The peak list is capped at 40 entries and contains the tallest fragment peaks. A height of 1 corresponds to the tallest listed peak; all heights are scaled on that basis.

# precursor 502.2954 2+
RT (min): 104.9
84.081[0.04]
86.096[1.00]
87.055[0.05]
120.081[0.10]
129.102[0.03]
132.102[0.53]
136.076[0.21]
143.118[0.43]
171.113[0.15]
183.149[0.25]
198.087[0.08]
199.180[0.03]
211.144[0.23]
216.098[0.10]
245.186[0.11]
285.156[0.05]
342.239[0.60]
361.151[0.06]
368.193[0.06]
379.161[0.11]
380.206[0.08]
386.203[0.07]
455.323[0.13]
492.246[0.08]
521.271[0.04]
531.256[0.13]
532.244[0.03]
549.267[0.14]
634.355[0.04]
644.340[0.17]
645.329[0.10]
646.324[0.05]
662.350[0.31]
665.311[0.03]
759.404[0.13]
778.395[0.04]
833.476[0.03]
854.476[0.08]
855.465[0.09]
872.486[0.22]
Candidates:
1. GINTYIPLI (99%)
Chemical formula: C48H78N10O13
Mass error: +1.3 ppm
Share of listed intensity explained: 93%
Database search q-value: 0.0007
Measured neutral mass: 1002.576 Da
Stretches of unproven order: G1-I2
Ion assignments:
84.081[0.04] = none
86.096[1.00] = imm. L/I
87.055[0.05] = imm. N
120.081[0.10] = none
129.102[0.03] = none
132.102[0.53] = y1+
136.076[0.21] = imm. Y
143.118[0.43] = a2+
171.113[0.15] = b2+
183.149[0.25] = internal IP-CO
198.087[0.08] = internal NT-H2O
199.180[0.03] = none
211.144[0.23] = internal IP
216.098[0.10] = internal NT
245.186[0.11] = y2+
285.156[0.05] = b3+
342.239[0.60] = y3+
361.151[0.06] = internal NTY-H2O
368.193[0.06] = b4-H2O+
379.161[0.11] = internal NTY
380.206[0.08] = none
386.203[0.07] = b4+
455.323[0.13] = y4+
492.246[0.08] = internal INTY
521.271[0.04] = a5+
531.256[0.13] = b5-H2O+
532.244[0.03] = b5-NH3+
549.267[0.14] = b5+
634.355[0.04] = a6+
644.340[0.17] = b6-H2O+
645.329[0.10] = b6-NH3+
646.324[0.05] = none
662.350[0.31] = b6+
665.311[0.03] = none
759.404[0.13] = b7+
778.395[0.04] = none
833.476[0.03] = y7+
854.476[0.08] = b8-H2O+
855.465[0.09] = b8-NH3+
872.486[0.22] = b8+

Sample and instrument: Source organism: Homo sapiens. Recorded for this sample: run type: fraction series; strain: SK-N-MC expressing HLA-A*02:01; material: cells; health: Ewing sarcoma; treatment: interferon gamma; dose: 100 IU/mL; time: 24 h; extract: HLA class I peptides (bb7.2 immunoprecipitation); fraction: 5. Data were acquired on peptides that had not been treated with a protease. How were the spectra acquired? On Orbitrap Fusion, using HCD.